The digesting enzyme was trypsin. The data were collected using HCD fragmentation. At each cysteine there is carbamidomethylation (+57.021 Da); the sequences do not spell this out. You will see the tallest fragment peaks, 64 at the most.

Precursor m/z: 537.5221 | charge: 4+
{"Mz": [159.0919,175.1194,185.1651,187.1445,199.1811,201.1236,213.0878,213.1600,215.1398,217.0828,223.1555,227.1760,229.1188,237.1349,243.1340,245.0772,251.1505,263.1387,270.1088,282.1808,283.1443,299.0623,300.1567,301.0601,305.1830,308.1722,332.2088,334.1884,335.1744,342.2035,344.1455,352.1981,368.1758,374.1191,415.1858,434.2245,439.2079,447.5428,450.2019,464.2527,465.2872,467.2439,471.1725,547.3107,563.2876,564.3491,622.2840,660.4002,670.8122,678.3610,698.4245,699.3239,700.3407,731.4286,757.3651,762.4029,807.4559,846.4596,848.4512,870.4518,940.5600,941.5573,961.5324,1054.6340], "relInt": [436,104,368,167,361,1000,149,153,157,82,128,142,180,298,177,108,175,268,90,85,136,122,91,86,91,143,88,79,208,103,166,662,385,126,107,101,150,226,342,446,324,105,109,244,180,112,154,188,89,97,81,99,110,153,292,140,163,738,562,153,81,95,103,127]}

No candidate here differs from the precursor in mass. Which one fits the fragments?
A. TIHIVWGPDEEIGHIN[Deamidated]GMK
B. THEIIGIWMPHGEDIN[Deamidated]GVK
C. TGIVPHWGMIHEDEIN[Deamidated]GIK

A, sequence TIHIVWGPDEEIGHIN[Deamidated]GMK. The matched b and y ions number 16 for A, 0 for B and 1 for C.

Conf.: high
Fragment annotation:
mz,ion
352.1981,b3
159.0919,imm(W)
450.2019,y4
465.2872,b4
757.3651,y7
447.5428,y12 3+
335.1744,y3
563.2876,y5
187.1445,a2
807.4559,b7
215.1398,b2
622.2840,y11 2+
870.4518,y8
308.1722,internal IGH
374.1191,internal DEE
564.3491,b5
700.3407,y6
471.1725,internal PDEE
415.1858,y11 3+
699.3239,y13 2+
300.1567,internal EIG
270.1088,internal GPD
670.8122,y12 2+
334.1884,b3-H2O